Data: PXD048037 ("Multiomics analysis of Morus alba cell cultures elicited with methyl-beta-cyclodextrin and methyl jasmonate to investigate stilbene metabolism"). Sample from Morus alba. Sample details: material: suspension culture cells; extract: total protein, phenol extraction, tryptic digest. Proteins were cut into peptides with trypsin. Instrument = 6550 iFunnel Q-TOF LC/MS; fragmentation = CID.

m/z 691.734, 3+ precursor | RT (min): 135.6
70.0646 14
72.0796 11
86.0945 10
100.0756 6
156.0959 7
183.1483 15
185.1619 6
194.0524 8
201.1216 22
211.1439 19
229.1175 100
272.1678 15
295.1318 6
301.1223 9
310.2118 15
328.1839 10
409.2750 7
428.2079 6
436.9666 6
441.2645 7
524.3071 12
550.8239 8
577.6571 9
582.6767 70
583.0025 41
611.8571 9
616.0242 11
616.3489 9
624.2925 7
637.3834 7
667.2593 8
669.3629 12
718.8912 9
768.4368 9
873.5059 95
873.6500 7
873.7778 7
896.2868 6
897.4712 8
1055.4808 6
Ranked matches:
1. DLVPLVVDILVNHFGAVPR | 0.90
Molecular formula: C97H157N25O25
Calculated mass: 2072.1782 Da
Bond coverage: 8 of 18
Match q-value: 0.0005
Observed mass: 2072.180 Da
Order not fixed by the main ion series: D1-L2, P4-L5, I9-V11, N12-V17, P18-R19
Ion assignments:
70.0646: Imm-P
72.0796: Imm-V
86.0945: Imm-L/I
183.1483: internal PL-28
201.1216: a2
211.1439: internal PL
229.1175: b2
272.1678: y2
310.2118: internal LVP
328.1839: b3
409.2750: internal VPLV
441.2645: internal VDIL
524.3071: internal PLVVD
611.8571: y11(2+)
637.3834: b6
669.3629: y12(2+)
718.8912: y13(2+)
768.4368: y14(2+)
873.5059: y16(2+)
897.4712: y8